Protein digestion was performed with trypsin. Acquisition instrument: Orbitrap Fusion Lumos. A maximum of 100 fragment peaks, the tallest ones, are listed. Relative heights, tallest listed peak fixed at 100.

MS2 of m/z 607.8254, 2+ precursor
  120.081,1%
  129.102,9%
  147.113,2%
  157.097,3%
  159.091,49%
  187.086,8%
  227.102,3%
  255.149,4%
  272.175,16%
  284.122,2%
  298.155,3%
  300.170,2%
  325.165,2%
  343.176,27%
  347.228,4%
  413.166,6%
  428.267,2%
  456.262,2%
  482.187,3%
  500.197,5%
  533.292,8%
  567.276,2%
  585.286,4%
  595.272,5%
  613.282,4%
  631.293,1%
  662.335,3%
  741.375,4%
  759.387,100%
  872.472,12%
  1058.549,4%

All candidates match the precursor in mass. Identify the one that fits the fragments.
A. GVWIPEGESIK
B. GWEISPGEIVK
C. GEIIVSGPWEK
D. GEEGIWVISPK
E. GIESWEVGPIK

Answer: A
The counts of b and y ions that match are 10 for A, 1 for B, 1 for C, 2 for D and 1 for E.

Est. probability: 0.99
Annotated peaks: 129.102 (a2); 147.113 (y1); 157.097 (b2); 159.091 (imm. W); 227.102 (internal-PE); 272.175 (internal-WI-CO); 284.122 (internal-PEG); 300.170 (internal-WI); 325.165 (b3-H2O); 343.176 (b3); 347.228 (y3); 413.166 (internal-PEGE); 428.267 (a4); 456.262 (b4); 500.197 (internal-PEGES); 533.292 (y5); 613.282 (internal-PEGESI); 662.335 (y6); 741.375 (y7-H2O); 759.387 (y7); 872.472 (y8); 1058.549 (y9)